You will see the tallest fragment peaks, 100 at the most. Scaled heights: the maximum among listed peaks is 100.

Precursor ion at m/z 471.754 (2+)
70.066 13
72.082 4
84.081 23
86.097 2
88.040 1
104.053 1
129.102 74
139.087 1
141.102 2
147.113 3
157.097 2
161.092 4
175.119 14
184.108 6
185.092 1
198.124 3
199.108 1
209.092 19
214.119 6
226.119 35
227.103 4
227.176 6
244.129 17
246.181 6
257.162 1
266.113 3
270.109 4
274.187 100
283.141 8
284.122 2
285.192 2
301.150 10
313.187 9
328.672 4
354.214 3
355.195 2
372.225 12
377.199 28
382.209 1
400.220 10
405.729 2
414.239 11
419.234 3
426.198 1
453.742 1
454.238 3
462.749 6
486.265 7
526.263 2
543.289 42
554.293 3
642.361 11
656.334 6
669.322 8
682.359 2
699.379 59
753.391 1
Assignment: DKGVGPDVR (secure, 99%)
PTMs: none
Elemental formula: C39H67N13O14
Monoisotopic mass: 941.4930 Da
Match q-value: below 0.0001
Source protein: PvdL (pvdL, Q9I157)
Protein positions: 1172-1180
Species: Pseudomonas aeruginosa
Measured neutral mass: 941.493 Da
Order not shown by the fragments: none
Annotated peaks:
- y1, 175.12
- y2, 274.19
- y4, 486.27
- y5, 543.29
- y6, 642.36
- y7, 699.38
- y8²⁺, 414.24
- b2, 244.13
- b3, 301.15
- b4, 400.22
- b6, 554.29
- b7, 669.32
- y2-NH3, 257.16
- y5-NH3, 526.26
- y7-NH3, 682.36
- y8-NH3²⁺, 405.73
- b2-H2O, 226.12
- b2-NH3, 227.10
- b3-H2O, 283.14
- b3-NH3, 284.12
- b4-H2O, 382.21
- a1, 88.04
- a4, 372.23
- prec-H2O²⁺, 462.75
- int(GV-CO), 129.10
- int(GV), 157.10
- int(GVG), 214.12
- int(GPD), 270.11
- int(KGV), 285.19
- imm. P, 70.07
- imm. V, 72.08
- imm. K-NH3, 84.08

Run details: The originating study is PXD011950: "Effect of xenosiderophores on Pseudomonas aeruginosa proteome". Derived from Pseudomonas aeruginosa PAO1. Sample details: strain: PAO1; material: cell lysate; medium: iron-starvation medium. Protease used: trypsin. The instrument was Q Exactive.